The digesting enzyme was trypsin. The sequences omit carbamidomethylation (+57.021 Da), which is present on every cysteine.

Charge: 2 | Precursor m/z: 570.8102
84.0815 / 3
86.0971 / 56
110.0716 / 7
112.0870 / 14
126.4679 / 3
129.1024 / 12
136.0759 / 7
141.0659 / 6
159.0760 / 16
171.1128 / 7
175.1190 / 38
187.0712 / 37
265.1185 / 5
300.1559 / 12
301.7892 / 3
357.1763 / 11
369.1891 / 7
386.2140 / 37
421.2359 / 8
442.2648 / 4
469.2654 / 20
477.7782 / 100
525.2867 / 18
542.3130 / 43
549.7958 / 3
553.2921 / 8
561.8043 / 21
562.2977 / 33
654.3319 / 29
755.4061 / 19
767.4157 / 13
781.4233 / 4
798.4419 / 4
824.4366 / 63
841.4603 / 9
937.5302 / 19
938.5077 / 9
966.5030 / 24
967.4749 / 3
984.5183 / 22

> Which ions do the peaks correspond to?
175.1190,y1
386.2140,y3
542.3130,y4
841.4603,y7
421.2359,y7++
477.7782,y8++
187.0712,b2
300.1559,b3
357.1763,b4
755.4061,b7
966.5030,b9
369.1891,y3-NH3
525.2867,y4-NH3
654.3319,y5-NH3
767.4157,y6-NH3
824.4366,y7-NH3
937.5302,y8-NH3
469.2654,y8-NH3++
159.0760,a2
938.5077,a9
561.8043,parent-H2O++
562.2977,parent-NH3++
171.1128,int. LG
86.0971,imm(L/I)
112.0870,imm(R-NH3)

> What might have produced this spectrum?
{"GELGLERPNR": "99%"}

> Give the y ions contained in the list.
y1, y3, y4, y7 and y8.

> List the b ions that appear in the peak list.
b2, b3, b4, b7 and b9.

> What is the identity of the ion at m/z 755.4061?
That peak, m/z 755.4061, is b7: the first 7 residues (GELGLER), charge 1+.